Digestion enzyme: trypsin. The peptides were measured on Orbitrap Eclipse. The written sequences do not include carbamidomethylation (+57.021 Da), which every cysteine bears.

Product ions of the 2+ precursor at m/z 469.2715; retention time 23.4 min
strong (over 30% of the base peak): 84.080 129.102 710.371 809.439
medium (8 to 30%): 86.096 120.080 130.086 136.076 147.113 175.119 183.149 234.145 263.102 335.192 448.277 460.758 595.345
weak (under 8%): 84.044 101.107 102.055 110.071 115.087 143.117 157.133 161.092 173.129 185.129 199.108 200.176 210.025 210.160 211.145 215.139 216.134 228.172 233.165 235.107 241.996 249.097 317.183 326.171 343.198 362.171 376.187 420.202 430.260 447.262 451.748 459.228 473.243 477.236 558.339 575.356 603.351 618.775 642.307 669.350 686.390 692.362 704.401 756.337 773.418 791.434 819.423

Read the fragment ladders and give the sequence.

Precursor m/z 469.2715 at 2+ works out to 936.528 Da neutral mass.

y ladder from the C-terminus, baseline water + proton = 19.018:
y1 147.113: +128.095 = K
y2 234.145: +87.032 = S
y3 335.192: +101.047 = T
y4 448.277: +113.085 = L/I
y5 595.345: +147.068 = F
y6 710.371: +115.026 = D
y7 809.439: +99.068 = V
From the final y ion to the full peptide (MH+): 128.10 = K

b ladder from the N-terminus, baseline proton = 1.007:
b2 228.172: +227.165 = possibly K + V
b3 343.198: +115.026 = D
b5 603.351: +260.153 = possibly F + L/I
b6 704.401: +101.050 = T
b7 791.434: +87.033 = S
From the last b ion up to MH+ less water: 128.09 = K

Matched peptide: KVDFLTSK. Calculated mass: 936.528 Da. These steps cannot tell L from I.

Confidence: very strong, 99%
Peak annotations: 147.11 is y1+, 234.15 is y2+, 335.19 is y3+, 448.28 is y4+, 595.35 is y5+, 710.37 is y6+, 809.44 is y7+, 228.17 is b2+, 343.20 is b3+, 603.35 is b5+, 704.40 is b6+, 791.43 is b7+, 129.10 is y1-H2O+, 130.09 is y1-NH3+, 216.13 is y2-H2O+, 317.18 is y3-H2O+, 692.36 is y6-H2O+, 210.16 is b2-H2O+, 211.15 is b2-NH3+, 326.17 is b3-NH3+, 473.24 is b4-NH3+, 686.39 is b6-H2O+, 773.42 is b7-H2O+, 101.11 is a1+, 200.18 is a2+, 575.36 is a5+, 460.76 is precursor-NH3++, 215.14 is int LT, 235.11 is int DF-CO, 263.10 is int DF, 362.17 is int VDF, 376.19 is int DFL, 477.24 is int DFLT, 84.08 is K-NH3 immonium, 86.10 is L/I immonium, 120.08 is F immonium